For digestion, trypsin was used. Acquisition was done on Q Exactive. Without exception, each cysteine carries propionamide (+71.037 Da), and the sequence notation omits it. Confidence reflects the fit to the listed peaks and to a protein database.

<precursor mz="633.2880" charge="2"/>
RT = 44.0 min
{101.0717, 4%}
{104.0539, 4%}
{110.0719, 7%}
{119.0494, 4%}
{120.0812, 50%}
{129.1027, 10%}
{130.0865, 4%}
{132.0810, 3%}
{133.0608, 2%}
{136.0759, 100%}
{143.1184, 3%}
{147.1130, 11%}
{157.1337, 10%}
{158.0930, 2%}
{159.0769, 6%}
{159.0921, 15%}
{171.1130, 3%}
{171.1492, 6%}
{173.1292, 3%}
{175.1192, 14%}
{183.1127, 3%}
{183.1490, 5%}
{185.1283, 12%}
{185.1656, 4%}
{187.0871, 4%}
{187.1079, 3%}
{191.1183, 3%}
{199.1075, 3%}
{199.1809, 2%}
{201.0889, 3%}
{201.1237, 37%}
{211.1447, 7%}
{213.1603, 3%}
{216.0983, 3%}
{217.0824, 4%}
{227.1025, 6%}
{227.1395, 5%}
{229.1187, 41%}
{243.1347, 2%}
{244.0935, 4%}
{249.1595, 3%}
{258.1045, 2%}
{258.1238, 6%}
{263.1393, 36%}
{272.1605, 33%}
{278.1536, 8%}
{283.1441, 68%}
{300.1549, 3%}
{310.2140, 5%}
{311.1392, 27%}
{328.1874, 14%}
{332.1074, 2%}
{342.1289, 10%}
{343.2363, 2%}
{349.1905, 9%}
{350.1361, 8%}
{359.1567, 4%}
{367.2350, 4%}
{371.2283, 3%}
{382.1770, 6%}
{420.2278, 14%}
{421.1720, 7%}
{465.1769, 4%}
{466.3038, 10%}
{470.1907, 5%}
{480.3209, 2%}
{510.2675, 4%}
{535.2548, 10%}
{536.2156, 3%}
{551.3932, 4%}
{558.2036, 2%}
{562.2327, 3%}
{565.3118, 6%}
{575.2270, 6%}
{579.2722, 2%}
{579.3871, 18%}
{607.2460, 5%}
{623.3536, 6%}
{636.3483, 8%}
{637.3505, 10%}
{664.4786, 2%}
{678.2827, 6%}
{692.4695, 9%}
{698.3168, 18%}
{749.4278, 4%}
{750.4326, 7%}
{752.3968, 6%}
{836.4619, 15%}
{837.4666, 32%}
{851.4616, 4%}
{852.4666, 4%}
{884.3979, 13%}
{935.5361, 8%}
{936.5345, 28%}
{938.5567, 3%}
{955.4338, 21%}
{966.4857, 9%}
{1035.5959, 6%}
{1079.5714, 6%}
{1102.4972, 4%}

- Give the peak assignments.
  147.1130 y1 | 278.1536 y2 | 349.1905 y3 | 420.2278 y4 | 535.2548 y5 | 698.3168 y6 | 884.3979 y7 | 955.4338 y8 | 1102.4972 y9 | 311.1392 b2 | 382.1770 b3 | 129.1027 y1-H2O | 130.0865 y1-NH3 | 283.1441 a2 | 350.1361 YDA internal | 421.1720 YDAA internal | 465.1769 WYD internal | 536.2156 AWYD internal | 104.0539 Imm-M | 120.0812 Imm-F | 136.0759 Imm-Y | 159.0921 Imm-W

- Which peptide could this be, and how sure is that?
  1. YFAWYDAAMK (99%)
Likely also present: DLVVSLAYQVR, 2+, precursor 631.86. Ions: 175.1192 y1 | 229.1187 b2 | 328.1874 b3 | 565.3118 y4 | 636.3483 y5 | 749.4278 y6 | 836.4619 y7 | 935.5361 y8